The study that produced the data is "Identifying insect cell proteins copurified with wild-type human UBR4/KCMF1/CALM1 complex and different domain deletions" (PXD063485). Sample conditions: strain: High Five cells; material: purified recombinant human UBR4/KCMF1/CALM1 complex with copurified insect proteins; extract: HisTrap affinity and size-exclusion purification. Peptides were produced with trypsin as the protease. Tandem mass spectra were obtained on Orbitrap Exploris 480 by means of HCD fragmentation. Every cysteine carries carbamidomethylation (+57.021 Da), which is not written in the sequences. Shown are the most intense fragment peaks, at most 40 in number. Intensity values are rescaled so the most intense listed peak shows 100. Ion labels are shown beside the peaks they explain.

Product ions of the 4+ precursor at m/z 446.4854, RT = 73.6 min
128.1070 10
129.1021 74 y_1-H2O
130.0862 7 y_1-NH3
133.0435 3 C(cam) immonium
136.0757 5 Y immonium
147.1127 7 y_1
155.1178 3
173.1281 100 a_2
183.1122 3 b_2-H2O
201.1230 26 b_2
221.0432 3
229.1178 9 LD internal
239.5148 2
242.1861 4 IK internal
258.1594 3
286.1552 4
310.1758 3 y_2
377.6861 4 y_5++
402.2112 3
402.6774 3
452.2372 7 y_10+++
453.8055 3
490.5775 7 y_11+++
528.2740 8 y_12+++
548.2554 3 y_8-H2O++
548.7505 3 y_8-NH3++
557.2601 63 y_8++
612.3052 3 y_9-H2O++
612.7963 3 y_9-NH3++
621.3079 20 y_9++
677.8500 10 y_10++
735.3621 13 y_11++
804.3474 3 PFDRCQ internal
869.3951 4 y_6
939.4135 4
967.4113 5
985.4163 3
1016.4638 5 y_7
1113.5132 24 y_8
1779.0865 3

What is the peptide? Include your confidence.
SILDIKPFDRCQYK (99%)